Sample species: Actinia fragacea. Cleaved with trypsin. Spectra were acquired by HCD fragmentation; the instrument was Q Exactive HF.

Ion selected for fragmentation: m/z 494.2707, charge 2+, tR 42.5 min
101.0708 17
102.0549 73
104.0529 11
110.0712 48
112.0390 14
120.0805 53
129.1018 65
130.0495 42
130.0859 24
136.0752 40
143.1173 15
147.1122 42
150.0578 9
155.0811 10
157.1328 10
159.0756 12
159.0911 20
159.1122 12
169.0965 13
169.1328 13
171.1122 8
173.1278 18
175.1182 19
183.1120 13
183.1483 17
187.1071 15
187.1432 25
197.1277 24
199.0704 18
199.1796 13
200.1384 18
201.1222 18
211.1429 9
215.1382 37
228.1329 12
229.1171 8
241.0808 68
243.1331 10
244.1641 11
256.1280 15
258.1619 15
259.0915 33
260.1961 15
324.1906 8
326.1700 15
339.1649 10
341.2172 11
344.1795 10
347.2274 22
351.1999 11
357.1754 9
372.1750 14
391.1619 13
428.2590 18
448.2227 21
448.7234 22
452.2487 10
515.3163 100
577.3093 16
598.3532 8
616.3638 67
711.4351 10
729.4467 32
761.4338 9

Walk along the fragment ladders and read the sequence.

The precursor at m/z 494.2707 with charge 2+ has a neutral mass of 986.527 Da.

The y ions, taken from the C-terminus, build up from water plus a proton (19.018):
y1 147.1122: +128.0944 = K
y2 260.1961: +113.0839 = L/I
y3 347.2274: +87.0313 = S
y5 515.3163: +168.0889 = a mass that would fit A + P
y6 616.3638: +101.0475 = T
y7 729.4467: +113.0829 = L/I
Delta (MH+ - last y): 258.09 = tentatively E + E

Stepping through the b ions from the N-terminus, beginning from a proton (1.007):
b1 130.0495: +129.0422 = tentatively E
b2 259.0915: +129.0420 = E
b3 372.1750: +113.0835 = L/I

These steps get as far as [129.0422]ELT[168.0889]SLK, leaving the gaps open. L is written for L/I.

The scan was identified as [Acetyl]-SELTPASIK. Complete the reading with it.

- [Acetyl]-S: calculated 129.043, observed 129.0422
- PA: calculated 168.090, observed 168.0889
The peptide's calculated mass is 986.528 Da.

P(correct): 0.99
Peaks accounted for:
mz,ion
102.0549,a1
129.1018,y1-18
130.0495,b1
130.0859,y1-17
147.1122,y1
159.0756,internal AS
169.0965,internal PA
187.1432,internal LT-28
197.1277,internal LT-18
201.1222,y4-17^2
215.1382,internal LT
241.0808,b2-18
243.1331,internal EL
256.1280,internal PAS
258.1619,y5^2
259.0915,b2
260.1961,y2
344.1795,a3
347.2274,y3
357.1754,internal TPAS
372.1750,b3
515.3163,y5
598.3532,y6-18
616.3638,y6
711.4351,y7-18
729.4467,y7